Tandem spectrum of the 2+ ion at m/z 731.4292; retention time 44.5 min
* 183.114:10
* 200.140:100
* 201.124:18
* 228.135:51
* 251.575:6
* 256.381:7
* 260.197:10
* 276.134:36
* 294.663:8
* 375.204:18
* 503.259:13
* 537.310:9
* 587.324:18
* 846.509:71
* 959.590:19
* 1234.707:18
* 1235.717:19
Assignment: NIFQIPLVNYIK
Probability: 0.99
Theoretical neutral mass: 1460.8391 Da; Bond coverage: 6 of 11; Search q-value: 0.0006; Stretches of unproven order: N1-I2, P6-V8, N9-Y10, I11-K12
Annotation:
- y2, 260.197
- y4, 537.310
- y7, 846.509
- y8, 959.590
- y10, 1234.707
- b2, 228.135
- b3, 375.204
- b4, 503.259
- a2, 200.140
- internal FQ, 276.134
- y10 iso1, 1235.717

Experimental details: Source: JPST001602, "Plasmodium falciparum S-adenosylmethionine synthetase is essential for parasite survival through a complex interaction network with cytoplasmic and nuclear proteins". Conditions of this sample: organism: Plasmodium falciparum; strain: NF54; extract: streptavidin pull-down of biotinylated proteins; method: nanoLC-MS/MS Orbitrap Exploris 480 DDA positive mode. Proteins were cut into peptides with trypsin. Spectra were acquired by HCD fragmentation.